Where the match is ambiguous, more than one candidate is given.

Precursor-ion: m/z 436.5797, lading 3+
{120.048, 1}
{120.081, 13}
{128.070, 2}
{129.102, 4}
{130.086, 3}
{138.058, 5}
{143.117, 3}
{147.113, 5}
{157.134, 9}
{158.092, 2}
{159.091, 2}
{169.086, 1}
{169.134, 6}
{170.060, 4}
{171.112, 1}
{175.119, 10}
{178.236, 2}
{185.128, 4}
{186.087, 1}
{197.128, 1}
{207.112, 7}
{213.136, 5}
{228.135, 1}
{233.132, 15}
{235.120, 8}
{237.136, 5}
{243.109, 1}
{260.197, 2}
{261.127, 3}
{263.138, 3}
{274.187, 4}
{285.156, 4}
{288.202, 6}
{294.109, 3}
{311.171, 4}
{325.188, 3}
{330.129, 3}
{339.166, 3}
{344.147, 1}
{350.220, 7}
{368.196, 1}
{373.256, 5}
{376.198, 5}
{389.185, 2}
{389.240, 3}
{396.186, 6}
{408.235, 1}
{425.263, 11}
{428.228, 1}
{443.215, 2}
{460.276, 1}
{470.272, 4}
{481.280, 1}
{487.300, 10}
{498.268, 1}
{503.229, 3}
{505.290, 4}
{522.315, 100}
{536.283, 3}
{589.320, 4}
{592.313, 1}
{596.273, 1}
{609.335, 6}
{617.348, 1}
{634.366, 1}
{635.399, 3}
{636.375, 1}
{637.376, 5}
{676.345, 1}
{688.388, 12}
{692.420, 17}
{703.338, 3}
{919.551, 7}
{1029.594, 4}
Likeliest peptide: M(ox)LQGGIGIPHIR, 99%
Monoisotopic mass: 1306.7180 Da; Cleavages seen: 9 of 11; Measured neutral mass: 1306.717 Da
Peak identities:
- a1, 120.048
- int. GI-CO, 143.117
- y1-NH3, 158.092
- int. GI, 171.112
- y1, 175.119
- int. QG, 186.087
- b2-CH4SO, 197.128
- y3++, 213.136
- int. GGI, 228.135
- a2, 233.132
- int. PH, 235.120
- int. QGG, 243.109
- b2, 261.127
- int. GGIG, 285.156
- y2, 288.202
- b3-CH4SO, 325.188
- b3, 389.185
- y3-NH3, 408.235
- y3, 425.263
- y9++, 460.276
- b5, 503.229
- y4-NH3, 505.290
- y4, 522.315
- b7-CH4SO, 609.335
- y5, 635.399
- y6, 692.420
- y9, 919.551

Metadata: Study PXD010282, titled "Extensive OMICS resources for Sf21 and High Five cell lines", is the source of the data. Species in the dataset: Spodoptera frugiperda and Trichoplusia ni. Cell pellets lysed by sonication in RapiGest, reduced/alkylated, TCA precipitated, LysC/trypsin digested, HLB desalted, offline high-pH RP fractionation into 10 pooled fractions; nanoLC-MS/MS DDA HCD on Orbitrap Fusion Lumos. Sample conditions: strain: High Five; material: cells; extract: tryptic peptides, high pH reversed-phase prefractionated; method: MaxQuant Andromeda peak list, HCD FTMS. The proteins underwent trypsin digestion. Fragments with a clear isotope pattern were recalculated as singly charged ions.